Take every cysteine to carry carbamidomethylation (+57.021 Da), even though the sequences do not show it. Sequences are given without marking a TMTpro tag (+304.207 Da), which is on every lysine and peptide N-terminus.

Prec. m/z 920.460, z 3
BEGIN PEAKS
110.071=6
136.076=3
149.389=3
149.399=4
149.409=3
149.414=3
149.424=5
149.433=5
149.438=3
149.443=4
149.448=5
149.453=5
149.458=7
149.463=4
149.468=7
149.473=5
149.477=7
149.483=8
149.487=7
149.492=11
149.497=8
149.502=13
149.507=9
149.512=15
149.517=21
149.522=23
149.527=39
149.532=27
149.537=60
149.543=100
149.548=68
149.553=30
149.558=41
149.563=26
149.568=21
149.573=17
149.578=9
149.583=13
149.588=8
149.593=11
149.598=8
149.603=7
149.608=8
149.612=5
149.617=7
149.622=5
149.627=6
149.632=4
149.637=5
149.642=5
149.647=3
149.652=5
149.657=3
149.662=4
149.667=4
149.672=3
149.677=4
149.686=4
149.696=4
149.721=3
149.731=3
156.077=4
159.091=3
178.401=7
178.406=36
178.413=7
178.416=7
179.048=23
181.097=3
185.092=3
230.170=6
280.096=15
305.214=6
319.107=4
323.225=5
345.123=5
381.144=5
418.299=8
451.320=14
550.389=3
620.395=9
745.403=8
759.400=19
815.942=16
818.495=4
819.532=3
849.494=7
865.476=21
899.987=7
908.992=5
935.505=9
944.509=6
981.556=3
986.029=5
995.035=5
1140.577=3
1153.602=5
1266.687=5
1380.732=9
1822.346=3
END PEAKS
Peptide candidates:
- LTTPTYGDLNHLVSATM(ox)SGVTTC | 99%
PTMs: oxidation on M17
Calculated mass: 2758.3478 Da
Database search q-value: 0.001
Measured neutral mass: 2758.358 Da
Specificity: one end was not made by the enzyme
Stretches of unproven order: P4-T5, G7-D8, M17-G19
What each peak is: imm H = 110.071 | imm Y = 136.076 | y(1) = 179.048 | y(2) = 280.096 | intact tag = 305.214 | y(3) = 381.144 | b(1) = 418.299 | b(3) = 620.395 | b(11)^2 = 759.400 | b(12)^2 = 815.942 | b(5) = 818.495 | b(13)^2 = 865.476 | b(14)-H2O^2 = 899.987 | b(14)^2 = 908.992 | b(15)-H2O^2 = 935.505 | b(15)^2 = 944.509 | b(6) = 981.556 | b(16)-H2O^2 = 986.029 | b(16)^2 = 995.035 | b(19)^2 = 1140.577 | b(8) = 1153.602 | b(9) = 1266.687 | b(10) = 1380.732

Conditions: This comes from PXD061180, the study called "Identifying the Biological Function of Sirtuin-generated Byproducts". The biological source of the sample is Homo sapiens. Sample conditions: strain: HCT116; material: cell lysate; extract: soluble fraction after 48-58 °C heat gradient; multiplexed treatments: water control, O-acetyl-ADP-ribose, ADP-ribose, nicotinamide, NAD, AMP (1 mM each). Digestion enzyme: trypsin. Tandem mass spectra were obtained on Orbitrap Fusion Lumos by means of HCD fragmentation.